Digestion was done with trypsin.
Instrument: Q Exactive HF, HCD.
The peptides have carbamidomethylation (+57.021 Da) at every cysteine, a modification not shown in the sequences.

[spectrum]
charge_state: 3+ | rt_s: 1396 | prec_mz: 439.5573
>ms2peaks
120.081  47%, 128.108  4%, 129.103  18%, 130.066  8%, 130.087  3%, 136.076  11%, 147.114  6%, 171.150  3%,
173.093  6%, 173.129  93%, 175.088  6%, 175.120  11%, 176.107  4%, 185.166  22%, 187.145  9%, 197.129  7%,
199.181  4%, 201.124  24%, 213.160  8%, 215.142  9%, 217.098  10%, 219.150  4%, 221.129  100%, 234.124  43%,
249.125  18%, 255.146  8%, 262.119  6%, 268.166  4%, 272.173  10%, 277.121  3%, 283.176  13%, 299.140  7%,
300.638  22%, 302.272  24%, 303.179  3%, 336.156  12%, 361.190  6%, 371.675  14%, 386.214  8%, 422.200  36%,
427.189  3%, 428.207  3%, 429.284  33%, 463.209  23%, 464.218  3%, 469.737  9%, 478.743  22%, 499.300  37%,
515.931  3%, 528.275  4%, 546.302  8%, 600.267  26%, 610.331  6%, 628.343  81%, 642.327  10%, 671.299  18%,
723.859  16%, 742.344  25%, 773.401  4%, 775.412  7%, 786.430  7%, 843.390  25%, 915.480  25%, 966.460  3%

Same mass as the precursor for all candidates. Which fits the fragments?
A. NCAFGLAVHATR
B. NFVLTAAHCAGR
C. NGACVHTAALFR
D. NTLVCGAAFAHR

B; NFVLTAAHCAGR. b and y ion matches: 1 for A, 15 for B, 1 for C and 1 for D.

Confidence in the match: 0.99
Matched peaks:
ion	m/z
immonium F	120.08
int. TA	173.09
y1	175.12
int. VL-CO	185.17
int. VL	213.16
a2	234.12
b2	262.12
y5^2	300.64
y3	303.18
y6^2	336.16
b3	361.19
y7^2	371.68
y8^2	422.20
y4	463.21
y9-H2O^2	469.74
y9^2	478.74
y10^2	528.28
y5	600.27
b6-H2O	628.34
y6	671.30
y7	742.34
y8	843.39